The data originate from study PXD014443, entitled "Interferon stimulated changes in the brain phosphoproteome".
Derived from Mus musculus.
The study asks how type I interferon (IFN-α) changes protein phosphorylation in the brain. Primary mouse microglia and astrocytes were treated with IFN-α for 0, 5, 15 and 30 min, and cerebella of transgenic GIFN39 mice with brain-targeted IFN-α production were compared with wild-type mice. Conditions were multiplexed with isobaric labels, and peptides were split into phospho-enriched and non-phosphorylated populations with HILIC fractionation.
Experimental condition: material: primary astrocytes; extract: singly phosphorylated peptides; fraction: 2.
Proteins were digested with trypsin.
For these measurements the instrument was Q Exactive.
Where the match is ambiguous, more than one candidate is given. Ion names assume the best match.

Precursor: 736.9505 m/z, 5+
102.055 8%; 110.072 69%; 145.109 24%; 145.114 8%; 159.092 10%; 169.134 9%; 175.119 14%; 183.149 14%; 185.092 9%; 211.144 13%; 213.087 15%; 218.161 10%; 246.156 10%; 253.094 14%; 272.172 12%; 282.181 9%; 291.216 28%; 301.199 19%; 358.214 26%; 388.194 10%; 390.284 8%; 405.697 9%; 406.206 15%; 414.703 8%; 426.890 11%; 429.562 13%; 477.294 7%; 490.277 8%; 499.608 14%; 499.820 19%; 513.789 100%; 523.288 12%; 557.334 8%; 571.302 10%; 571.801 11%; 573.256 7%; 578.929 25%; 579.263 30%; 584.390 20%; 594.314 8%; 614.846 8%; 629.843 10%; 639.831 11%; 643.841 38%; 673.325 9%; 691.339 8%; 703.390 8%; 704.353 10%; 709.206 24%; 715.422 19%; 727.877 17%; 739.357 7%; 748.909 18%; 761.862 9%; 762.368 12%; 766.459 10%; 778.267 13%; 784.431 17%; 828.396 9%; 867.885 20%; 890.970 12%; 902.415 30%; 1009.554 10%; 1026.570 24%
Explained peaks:
  175.119 y1 +R
  272.172 y2 +P
  715.422 y6
  358.214 y6^2+
  1026.570 y9 +PVD
  513.789 y9^2+
  571.302 y10^2+ +D
  639.831 y11^2+ +H
  426.890 y11^3+
  704.353 y12^2+ +E
  761.862 y13^2+ +D
  406.206 b3 +(itraq4)-SSS
  691.339 b6 +PTS
  828.396 b7 +H
  414.703 b7^2+
  643.841 b9^2+ +WK(itraq4)
  429.562 b9^3+
  748.909 b11^2+ +PL
  499.608 b11^3+
  784.431 b12^2+ +A
  523.288 b12^3+
  902.415 y16-H3PO4^2+
  388.194 b3-H2O
  673.325 b6-H2O
  405.697 b7-H2O^2+
  183.149 int PL-CO
  185.092 int SP
  211.144 int PL
  213.087 int PD
  253.094 int HD
  282.181 int PLA
  102.055 imm(E)
  110.072 imm(H)
  159.092 imm(W)
  145.109 cleaved tag
  571.801 y10^2+ iso1
  762.368 y13^2+ iso1
Peptide: (itraq4)-SSSPTSHWK(itraq4)PLAPDPS(ph)DDEHDPVDSISRPR [confident, 99%]
PTMs: an iTRAQ 4-plex tag on the N-terminus, an iTRAQ 4-plex tag on K9 and phosphorylation on S16
Elemental formula: C149[13C]6H239N44[15N]2O56P
Precursor mass error: +0.4 ppm
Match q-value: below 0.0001
Species: Mus musculus
Stretches of unproven order: S1-S3, P4-S6, W8-K9, P10-L11, P13-D17, P22-D24, S25-R28